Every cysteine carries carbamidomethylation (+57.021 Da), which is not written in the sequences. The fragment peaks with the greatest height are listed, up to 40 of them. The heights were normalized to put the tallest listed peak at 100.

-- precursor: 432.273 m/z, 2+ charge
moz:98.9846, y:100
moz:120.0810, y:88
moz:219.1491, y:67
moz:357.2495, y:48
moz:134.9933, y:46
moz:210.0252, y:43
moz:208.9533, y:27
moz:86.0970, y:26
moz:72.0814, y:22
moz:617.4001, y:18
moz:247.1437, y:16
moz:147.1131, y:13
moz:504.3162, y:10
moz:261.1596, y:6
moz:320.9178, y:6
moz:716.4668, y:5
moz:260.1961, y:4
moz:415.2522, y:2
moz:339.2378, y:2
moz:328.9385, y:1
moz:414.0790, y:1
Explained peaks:
y1 +K: 147.1131
y2 +L: 260.1961
y3 +P: 357.2495
y4 +F: 504.3162
y5 +I: 617.4001
y6 +V: 716.4668
b2 +FV: 247.1437
y3-H2O: 339.2378
a2: 219.1491
IF internal: 261.1596
Imm-V: 72.0814
Imm-L/I: 86.0970
Imm-F: 120.0810
Best hit: FVIFPLK [0.99]
Elemental formula: C46H70N8O8
Protein's organism: Caenorhabditis elegans
Precursor neutral mass: 862.531 Da
Order not fixed by the main ion series: none

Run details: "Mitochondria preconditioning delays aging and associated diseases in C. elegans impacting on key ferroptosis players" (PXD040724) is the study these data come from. Species of origin: Caenorhabditis elegans. Sample conditions: material: whole worms; extract: tryptic digest of worm lysate. Proteolytic enzyme: trypsin. The instrument used was Q Exactive.